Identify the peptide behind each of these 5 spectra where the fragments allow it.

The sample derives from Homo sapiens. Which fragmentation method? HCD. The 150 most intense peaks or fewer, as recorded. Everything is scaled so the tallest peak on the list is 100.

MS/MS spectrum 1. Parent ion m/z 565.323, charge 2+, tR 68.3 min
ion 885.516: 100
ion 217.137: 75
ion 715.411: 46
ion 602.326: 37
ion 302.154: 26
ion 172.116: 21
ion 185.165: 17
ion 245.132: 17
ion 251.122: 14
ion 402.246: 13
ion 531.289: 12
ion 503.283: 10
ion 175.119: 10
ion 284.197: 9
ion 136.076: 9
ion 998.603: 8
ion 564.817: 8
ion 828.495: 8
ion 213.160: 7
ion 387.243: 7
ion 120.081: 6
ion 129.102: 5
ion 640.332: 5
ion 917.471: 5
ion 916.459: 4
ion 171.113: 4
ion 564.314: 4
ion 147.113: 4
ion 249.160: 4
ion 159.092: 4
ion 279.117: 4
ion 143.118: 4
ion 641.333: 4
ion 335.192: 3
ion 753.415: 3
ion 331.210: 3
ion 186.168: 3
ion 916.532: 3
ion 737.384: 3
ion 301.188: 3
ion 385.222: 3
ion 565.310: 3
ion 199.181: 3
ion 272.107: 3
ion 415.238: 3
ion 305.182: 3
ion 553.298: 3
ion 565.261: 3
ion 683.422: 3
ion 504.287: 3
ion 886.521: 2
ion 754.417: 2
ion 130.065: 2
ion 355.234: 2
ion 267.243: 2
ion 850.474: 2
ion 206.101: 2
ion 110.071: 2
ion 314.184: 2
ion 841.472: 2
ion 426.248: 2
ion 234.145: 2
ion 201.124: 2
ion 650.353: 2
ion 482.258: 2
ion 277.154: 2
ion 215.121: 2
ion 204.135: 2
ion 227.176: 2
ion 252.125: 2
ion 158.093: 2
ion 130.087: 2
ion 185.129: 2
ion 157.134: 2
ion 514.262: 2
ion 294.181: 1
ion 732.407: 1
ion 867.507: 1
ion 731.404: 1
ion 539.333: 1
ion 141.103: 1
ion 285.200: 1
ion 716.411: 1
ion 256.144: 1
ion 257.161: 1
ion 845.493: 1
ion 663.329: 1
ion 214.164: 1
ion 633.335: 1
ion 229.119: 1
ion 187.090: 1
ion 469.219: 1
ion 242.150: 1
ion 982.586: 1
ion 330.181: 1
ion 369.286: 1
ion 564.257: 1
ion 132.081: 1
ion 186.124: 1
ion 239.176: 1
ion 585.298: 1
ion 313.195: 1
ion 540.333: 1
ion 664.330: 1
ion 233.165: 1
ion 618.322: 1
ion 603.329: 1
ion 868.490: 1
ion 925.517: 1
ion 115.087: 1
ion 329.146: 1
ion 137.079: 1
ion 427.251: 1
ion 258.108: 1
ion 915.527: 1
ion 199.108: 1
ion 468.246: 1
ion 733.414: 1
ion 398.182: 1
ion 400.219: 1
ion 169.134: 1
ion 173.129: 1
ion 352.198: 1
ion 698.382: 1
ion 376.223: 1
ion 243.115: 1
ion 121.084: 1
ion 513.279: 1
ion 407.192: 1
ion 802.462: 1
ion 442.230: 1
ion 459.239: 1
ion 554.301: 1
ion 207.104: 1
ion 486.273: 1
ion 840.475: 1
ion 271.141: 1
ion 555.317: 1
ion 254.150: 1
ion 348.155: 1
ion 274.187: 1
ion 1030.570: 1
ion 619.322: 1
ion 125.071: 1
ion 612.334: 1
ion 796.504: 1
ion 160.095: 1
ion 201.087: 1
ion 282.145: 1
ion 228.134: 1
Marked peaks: 175.119 -> y1 +R | 274.187 -> y2 +V | 331.210 -> y3 +G | 402.246 -> y4 +A | 531.289 -> y5 +E | 602.326 -> y6 +A | 715.411 -> y7 +L | 828.495 -> y8 +L | 885.516 -> y9 +G | 998.603 -> y10 +I | 245.132 -> b2 +MI | 302.154 -> b3 +G | 415.238 -> b4 +L | 158.093 -> y1-NH3 | 257.161 -> y2-NH3 | 314.184 -> y3-NH3 | 385.222 -> y4-NH3 | 513.279 -> y5-H2O | 514.262 -> y5-NH3 | 585.298 -> y6-NH3 | 698.382 -> y7-NH3 | 867.507 -> y9-H2O | 868.490 -> y9-NH3 | 217.137 -> a2 | 387.243 -> a4 | 143.118 -> internal-IG-CO | 157.134 -> internal-LA-CO | 171.113 -> internal-IG | 185.129 -> internal-LA | 199.181 -> internal-LL-CO | 201.087 -> internal-AE | 227.176 -> internal-LL | 228.134 -> internal-AGV | 258.108 -> internal-EAG | 284.197 -> internal-IGL | 329.146 -> internal-AEAG | 355.234 -> internal-GLLA | 285.200 -> internal-IGL isotope | 603.329 -> y6 isotope | 716.411 -> y7 isotope | 886.521 -> y9 isotope
Best candidate: MIGLLAEAGVR (confident)

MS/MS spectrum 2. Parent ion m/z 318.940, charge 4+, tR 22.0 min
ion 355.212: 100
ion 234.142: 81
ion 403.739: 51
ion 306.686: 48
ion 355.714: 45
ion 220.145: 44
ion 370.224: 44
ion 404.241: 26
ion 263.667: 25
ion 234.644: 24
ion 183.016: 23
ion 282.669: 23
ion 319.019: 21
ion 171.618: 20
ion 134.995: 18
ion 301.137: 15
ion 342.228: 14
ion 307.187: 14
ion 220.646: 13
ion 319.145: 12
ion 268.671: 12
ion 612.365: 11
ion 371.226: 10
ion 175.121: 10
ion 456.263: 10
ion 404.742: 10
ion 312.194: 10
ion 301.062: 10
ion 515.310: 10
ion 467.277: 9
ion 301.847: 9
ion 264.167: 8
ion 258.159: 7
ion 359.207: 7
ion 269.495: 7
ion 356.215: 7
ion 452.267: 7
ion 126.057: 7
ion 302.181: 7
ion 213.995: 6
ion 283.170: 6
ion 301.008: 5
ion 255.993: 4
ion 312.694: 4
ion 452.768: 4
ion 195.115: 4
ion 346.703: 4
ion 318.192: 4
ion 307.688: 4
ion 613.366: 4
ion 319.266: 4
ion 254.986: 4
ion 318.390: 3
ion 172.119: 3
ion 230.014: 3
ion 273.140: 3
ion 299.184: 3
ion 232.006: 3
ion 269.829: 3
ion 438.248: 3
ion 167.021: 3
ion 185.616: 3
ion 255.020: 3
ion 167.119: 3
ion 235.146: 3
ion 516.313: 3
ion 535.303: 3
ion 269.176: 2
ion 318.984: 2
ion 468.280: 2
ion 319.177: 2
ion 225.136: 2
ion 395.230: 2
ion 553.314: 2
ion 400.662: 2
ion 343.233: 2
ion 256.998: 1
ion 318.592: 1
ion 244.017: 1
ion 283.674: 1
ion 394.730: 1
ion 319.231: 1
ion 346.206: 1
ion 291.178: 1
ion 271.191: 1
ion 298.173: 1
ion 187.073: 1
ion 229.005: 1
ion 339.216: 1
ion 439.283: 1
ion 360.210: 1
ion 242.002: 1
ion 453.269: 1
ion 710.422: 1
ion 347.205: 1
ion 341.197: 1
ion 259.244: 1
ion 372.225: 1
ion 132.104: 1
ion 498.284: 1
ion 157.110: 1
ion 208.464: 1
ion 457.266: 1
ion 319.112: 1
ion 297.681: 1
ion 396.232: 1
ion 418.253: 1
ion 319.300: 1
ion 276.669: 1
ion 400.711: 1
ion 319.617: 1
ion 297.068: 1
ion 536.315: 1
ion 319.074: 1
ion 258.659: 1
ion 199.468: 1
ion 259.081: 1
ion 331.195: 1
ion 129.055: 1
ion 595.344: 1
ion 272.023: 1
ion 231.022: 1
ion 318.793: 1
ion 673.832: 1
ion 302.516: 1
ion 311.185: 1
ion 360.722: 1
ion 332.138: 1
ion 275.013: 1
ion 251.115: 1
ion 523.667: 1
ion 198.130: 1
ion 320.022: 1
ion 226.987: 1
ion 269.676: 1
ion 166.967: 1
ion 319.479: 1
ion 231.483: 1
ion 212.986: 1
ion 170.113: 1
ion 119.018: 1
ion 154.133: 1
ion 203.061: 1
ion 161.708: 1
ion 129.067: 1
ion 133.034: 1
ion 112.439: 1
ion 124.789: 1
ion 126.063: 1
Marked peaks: 175.121 -> y1 +R | 418.253 -> y3 +RS | 515.310 -> y4 +P | 258.159 -> y4 2+ | 612.365 -> y5 +P | 306.686 -> y5 2+ | 355.212 -> y6 2+ +P | 403.739 -> y7 2+ +P | 269.495 -> y7 3+ | 452.267 -> y8 2+ +P | 301.847 -> y8 3+ | 157.110 -> b2 2+ +RR | 498.284 -> y4-NH3 | 595.344 -> y5-NH3 | 297.681 -> y5-H2O 2+ | 298.173 -> y5-NH3 2+ | 346.206 -> y6-H2O 2+ | 346.703 -> y6-NH3 2+ | 394.730 -> y7-H2O 2+ | 395.230 -> y7-NH3 2+ | 167.119 -> internal-PP-CO | 195.115 -> internal-PP | 311.185 -> internal-RGP | 341.197 -> internal-PRS | 438.248 -> internal-PPRS | 535.303 -> internal-PPPRS | 258.659 -> y4 2+ isotope | 269.829 -> y7 3+ isotope | 302.181 -> y8 3+ isotope | 302.516 -> y8 3+ 2nd isotope | 307.187 -> y5 2+ isotope | 307.688 -> y5 2+ 2nd isotope | 347.205 -> y6-NH3 2+ isotope | 355.714 -> y6 2+ isotope | 356.215 -> y6 2+ 2nd isotope | 404.241 -> y7 2+ isotope | 404.742 -> y7 2+ 2nd isotope | 452.768 -> y8 2+ isotope | 453.269 -> y8 2+ 2nd isotope | 516.313 -> y4 isotope | 613.366 -> y5 isotope
Best candidate: RRGPPPPPRSR (confident)

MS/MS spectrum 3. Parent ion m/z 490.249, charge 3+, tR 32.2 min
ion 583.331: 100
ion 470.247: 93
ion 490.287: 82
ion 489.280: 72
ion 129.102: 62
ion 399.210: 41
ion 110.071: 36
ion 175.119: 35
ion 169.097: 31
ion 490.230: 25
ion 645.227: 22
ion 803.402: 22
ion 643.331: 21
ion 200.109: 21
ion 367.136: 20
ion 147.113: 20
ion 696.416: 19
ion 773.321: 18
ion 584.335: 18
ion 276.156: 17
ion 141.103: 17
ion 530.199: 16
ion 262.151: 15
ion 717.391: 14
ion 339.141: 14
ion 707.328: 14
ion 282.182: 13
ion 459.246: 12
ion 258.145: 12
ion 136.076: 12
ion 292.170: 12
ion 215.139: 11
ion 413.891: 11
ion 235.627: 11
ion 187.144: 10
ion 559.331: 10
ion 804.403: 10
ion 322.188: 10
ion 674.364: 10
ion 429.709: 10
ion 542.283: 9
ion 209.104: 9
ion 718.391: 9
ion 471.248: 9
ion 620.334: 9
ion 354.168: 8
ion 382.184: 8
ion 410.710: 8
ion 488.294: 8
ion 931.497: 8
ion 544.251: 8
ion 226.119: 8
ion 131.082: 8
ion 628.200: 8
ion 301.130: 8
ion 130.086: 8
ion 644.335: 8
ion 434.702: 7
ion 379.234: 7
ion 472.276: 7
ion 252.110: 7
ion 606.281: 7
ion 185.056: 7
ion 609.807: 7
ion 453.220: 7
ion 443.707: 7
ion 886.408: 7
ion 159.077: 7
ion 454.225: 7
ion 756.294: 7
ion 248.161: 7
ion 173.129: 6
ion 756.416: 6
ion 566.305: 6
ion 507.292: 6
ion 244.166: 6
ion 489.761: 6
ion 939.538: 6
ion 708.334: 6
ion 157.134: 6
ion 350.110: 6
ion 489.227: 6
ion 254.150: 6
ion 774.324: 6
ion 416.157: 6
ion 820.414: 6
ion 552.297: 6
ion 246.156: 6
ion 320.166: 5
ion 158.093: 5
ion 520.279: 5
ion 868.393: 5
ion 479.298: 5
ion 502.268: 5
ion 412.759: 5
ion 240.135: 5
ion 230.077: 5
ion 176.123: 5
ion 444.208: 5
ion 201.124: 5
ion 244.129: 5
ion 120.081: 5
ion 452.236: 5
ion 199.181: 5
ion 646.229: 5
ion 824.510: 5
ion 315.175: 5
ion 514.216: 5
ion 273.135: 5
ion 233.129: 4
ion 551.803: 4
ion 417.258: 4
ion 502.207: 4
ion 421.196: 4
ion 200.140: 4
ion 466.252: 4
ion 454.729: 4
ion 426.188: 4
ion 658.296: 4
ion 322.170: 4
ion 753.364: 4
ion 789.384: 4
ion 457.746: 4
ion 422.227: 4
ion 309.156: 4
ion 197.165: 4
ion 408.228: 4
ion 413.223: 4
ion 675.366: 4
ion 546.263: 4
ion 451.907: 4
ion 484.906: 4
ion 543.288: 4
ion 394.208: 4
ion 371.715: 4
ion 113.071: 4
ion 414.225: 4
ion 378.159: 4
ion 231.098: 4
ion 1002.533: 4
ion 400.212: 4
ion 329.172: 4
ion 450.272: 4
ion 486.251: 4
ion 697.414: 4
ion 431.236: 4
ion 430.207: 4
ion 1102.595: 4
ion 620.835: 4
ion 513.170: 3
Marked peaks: 175.119 -> y1 +R | 262.151 -> y2 +S | 399.210 -> y3 +H | 200.109 -> y3 2+ | 470.247 -> y4 +A | 235.627 -> y4 2+ | 583.331 -> y5 +L | 292.170 -> y5 2+ | 696.416 -> y6 +I | 824.510 -> y7 +K | 412.759 -> y7 2+ | 939.538 -> y8 +D | 1102.595 -> y9 +Y | 551.803 -> y9 2+ | 620.334 -> y10 2+ +H | 413.891 -> y10 3+ | 230.077 -> b2 +NN[Deamidated] | 367.136 -> b3 +H | 530.199 -> b4 +Y | 645.227 -> b5 +D | 773.321 -> b6 +K | 886.408 -> b7 +I | 443.707 -> b7 2+ | 158.093 -> y1-NH3 | 382.184 -> y3-NH3 | 452.236 -> y4-H2O | 453.220 -> y4-NH3 | 566.305 -> y5-NH3 | 350.110 -> b3-NH3 | 513.170 -> b4-NH3 | 628.200 -> b5-NH3 | 756.294 -> b6-NH3 | 378.159 -> b6-H2O 2+ | 868.393 -> b7-H2O | 434.702 -> b7-H2O 2+ | 339.141 -> a3 | 502.207 -> a4 | 209.104 -> internal-AH | 244.129 -> internal-DK | 273.135 -> internal-HY-CO | 301.130 -> internal-HY | 322.188 -> internal-LAH | 416.157 -> internal-N[Deamidated]HY | 520.279 -> internal-YDKI | 544.251 -> internal-HYDK | 110.071 -> imm. H | 136.076 -> imm. Y | 176.123 -> y1 isotope | 400.212 -> y3 isotope | 414.225 -> y10 3+ isotope | 444.208 -> b7 2+ isotope | 471.248 -> y4 isotope | 584.335 -> y5 isotope | 620.835 -> y10 2+ isotope | 646.229 -> b5 isotope | 697.414 -> y6 isotope | 774.324 -> b6 isotope
Best candidate: NN[Deamidated]HYDKILAHSR (tentative); else N[Deamidated]NHYDKILAHSR (tentative)
Positional isomers that this scan does not fully resolve.

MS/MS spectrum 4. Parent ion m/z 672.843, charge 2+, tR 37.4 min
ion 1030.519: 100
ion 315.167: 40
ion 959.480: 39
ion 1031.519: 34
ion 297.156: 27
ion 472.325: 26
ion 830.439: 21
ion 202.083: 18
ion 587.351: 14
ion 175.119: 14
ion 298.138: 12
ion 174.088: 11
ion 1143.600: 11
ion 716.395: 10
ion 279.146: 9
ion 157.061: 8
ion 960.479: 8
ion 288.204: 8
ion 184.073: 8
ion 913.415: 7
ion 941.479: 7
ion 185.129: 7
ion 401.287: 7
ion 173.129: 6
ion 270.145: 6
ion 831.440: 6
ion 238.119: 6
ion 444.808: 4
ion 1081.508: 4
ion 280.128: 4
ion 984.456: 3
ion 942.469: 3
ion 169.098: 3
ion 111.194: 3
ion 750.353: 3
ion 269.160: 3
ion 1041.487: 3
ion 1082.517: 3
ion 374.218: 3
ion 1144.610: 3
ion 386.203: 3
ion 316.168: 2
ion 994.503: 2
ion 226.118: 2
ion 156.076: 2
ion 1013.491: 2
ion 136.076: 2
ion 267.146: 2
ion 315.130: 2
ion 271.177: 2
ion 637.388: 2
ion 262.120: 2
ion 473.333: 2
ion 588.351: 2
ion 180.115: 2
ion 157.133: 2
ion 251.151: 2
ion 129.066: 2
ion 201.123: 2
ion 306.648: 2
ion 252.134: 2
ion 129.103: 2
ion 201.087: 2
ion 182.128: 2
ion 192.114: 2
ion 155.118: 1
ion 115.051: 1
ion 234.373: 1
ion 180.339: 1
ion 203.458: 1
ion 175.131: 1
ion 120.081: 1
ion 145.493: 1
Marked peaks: 175.119 -> y1 +R | 288.204 -> y2 +L | 401.287 -> y3 +L | 472.325 -> y4 +A | 587.351 -> y5 +D | 716.395 -> y6 +E | 830.439 -> y7 +N | 959.480 -> y8 +E | 1030.519 -> y9 +A | 1143.600 -> y10 +I | 202.083 -> b2 +NS | 315.167 -> b3 +I | 386.203 -> b4 +A | 271.177 -> y2-NH3 | 941.479 -> y8-H2O | 1013.491 -> y9-NH3 | 184.073 -> b2-H2O | 297.156 -> b3-H2O | 298.138 -> b3-NH3 | 174.088 -> a2 | 157.133 -> internal-IA-CO | 173.129 -> internal-SI-CO | 185.129 -> internal-IA | 201.087 -> internal-AE | 201.123 -> internal-SI | 315.130 -> internal-AEN | 316.168 -> b3 isotope | 473.333 -> y4 isotope | 588.351 -> y5 isotope | 831.440 -> y7 isotope | 960.479 -> y8 isotope | 1031.519 -> y9 isotope | 1144.610 -> y10 isotope
Best candidate: NSIAENEDALLR (confident)

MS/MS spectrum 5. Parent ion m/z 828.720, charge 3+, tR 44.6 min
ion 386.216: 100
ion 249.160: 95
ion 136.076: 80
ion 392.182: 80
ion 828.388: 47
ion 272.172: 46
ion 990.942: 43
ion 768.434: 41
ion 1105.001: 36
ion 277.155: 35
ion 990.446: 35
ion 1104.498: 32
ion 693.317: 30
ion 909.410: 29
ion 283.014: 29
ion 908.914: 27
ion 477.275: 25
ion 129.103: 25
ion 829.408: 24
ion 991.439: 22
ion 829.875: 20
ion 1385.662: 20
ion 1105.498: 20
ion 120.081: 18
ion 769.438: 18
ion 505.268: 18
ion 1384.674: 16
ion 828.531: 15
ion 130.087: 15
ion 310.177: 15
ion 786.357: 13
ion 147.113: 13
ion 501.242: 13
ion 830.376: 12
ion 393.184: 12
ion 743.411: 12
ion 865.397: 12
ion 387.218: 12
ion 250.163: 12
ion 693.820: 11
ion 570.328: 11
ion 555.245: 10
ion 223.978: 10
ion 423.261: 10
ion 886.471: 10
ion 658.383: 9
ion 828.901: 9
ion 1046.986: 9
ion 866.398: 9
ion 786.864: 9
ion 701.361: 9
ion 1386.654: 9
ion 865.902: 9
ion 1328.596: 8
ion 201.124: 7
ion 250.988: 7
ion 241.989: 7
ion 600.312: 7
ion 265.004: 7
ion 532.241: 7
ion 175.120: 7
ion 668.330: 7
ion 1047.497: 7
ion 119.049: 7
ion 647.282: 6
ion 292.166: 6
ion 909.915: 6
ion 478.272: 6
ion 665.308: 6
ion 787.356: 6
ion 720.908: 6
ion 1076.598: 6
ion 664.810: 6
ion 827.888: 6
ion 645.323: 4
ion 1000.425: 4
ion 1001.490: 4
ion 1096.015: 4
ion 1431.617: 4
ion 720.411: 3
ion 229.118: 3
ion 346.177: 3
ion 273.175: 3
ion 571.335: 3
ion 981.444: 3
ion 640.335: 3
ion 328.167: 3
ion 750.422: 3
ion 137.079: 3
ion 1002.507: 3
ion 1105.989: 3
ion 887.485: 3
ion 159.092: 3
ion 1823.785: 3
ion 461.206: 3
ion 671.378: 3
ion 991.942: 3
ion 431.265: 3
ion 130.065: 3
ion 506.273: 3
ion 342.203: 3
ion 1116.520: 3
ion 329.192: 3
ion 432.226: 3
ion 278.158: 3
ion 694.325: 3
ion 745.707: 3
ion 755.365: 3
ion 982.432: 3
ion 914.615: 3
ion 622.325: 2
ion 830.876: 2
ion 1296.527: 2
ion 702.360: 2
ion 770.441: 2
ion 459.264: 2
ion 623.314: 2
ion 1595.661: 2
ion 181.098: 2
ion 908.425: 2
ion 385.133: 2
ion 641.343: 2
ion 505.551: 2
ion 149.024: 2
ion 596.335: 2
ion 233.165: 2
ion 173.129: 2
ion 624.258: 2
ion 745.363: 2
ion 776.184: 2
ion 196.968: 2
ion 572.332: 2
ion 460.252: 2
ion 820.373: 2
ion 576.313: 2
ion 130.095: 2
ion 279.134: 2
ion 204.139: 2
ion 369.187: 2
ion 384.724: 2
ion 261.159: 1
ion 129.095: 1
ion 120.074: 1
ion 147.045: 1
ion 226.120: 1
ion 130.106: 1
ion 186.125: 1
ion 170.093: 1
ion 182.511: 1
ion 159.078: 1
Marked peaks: 175.120 -> y1 +R | 329.192 -> y3 +PG | 386.216 -> y4 +G | 501.242 -> y5 +D | 600.312 -> y6 +V | 701.361 -> y7 +T | 886.471 -> y9 +GK | 1001.490 -> y10 +D | 1116.520 -> y11 +D | 1328.596 -> y13 +PD | 664.810 -> y13 2+ | 693.317 -> y14 2+ +G | 786.357 -> y15 2+ +W | 865.397 -> y17 2+ +AS | 908.914 -> y18 2+ +S | 990.446 -> y19 2+ +Y | 1046.986 -> y20 2+ +I | 1104.498 -> y21 2+ +D | 277.155 -> b2 +YI | 392.182 -> b3 +D | 505.268 -> b4 +I | 668.330 -> b5 +Y | 755.365 -> b6 +S | 369.187 -> y4-NH3 | 981.444 -> y19-H2O 2+ | 249.160 -> a2 | 477.275 -> a4 | 640.335 -> a5 | 159.078 -> internal-SA | 173.129 -> internal-TV-CO | 186.125 -> internal-GK | 201.124 -> internal-TV | 229.118 -> internal-ID | 342.203 -> internal-IDI | 385.133 -> internal-GPDD | 136.076 -> imm. Y | 159.092 -> imm. W | 137.079 -> imm. Y isotope | 250.163 -> a2 isotope | 278.158 -> b2 isotope | 387.218 -> y4 isotope | 393.184 -> b3 isotope | 506.273 -> b4 isotope | 641.343 -> a5 isotope | 665.308 -> y13 2+ isotope | 693.820 -> y14 2+ isotope | 694.325 -> y14 2+ 2nd isotope | 702.360 -> y7 isotope | 786.864 -> y15 2+ isotope | 865.902 -> y17 2+ isotope | 866.398 -> y17 2+ 2nd isotope | 909.410 -> y18 2+ isotope | 909.915 -> y18 2+ 2nd isotope | 990.942 -> y19 2+ isotope | 991.439 -> y19 2+ 2nd isotope | 991.942 -> y19 2+ 3rd isotope | 1105.001 -> y21 2+ isotope | 1105.498 -> y21 2+ 2nd isotope
Best candidate: YIDIYSASWGPDDDGKTVDGPGR (confident)